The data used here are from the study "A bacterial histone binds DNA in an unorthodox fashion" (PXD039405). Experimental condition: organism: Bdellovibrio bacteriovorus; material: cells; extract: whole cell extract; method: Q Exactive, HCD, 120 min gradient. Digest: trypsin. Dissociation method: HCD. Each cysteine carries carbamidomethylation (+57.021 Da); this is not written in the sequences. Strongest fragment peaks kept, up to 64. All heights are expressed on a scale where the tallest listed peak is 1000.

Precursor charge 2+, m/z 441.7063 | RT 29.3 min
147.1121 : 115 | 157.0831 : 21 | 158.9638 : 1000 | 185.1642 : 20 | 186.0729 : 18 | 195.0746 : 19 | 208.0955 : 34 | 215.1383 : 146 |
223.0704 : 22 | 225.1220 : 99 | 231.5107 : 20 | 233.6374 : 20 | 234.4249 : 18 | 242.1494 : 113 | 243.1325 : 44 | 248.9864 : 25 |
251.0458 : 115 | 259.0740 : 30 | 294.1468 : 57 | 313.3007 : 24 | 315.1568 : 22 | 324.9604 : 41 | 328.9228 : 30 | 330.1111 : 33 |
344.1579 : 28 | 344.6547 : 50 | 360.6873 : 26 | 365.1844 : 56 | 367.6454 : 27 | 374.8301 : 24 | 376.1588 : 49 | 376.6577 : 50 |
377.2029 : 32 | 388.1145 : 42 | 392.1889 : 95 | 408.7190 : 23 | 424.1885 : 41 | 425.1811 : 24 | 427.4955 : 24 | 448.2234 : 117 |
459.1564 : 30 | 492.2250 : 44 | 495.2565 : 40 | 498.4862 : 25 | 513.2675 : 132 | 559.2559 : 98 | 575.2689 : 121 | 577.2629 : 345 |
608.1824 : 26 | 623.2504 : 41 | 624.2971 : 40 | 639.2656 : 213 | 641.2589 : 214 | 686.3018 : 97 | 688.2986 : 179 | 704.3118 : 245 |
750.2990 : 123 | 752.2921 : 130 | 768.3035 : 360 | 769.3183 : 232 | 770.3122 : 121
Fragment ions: 147.1121: y1+; 294.1468: y2+; 365.1844: y3+; 641.2589: y5+; 769.3183: y6+; 242.1494: b2+; 448.2234: y4-CH4SO+; 577.2629: y5-CH4SO+; 623.2504: y5-H2O+; 752.2921: y6-NH3+; 376.1588: y6-H2O++; 225.1220: b2-NH3+
Possible identities: {"LQEM(+15.99)AM(+15.99)K": "99%"}
Modified residues: oxidation on M4 and oxidation on M6
Formula: C35H63N9O13S2
Mass error: -0.7 ppm
Matched intensity: 28%
Bonds covered: 5 of 6
Order taken from the database: E3-M4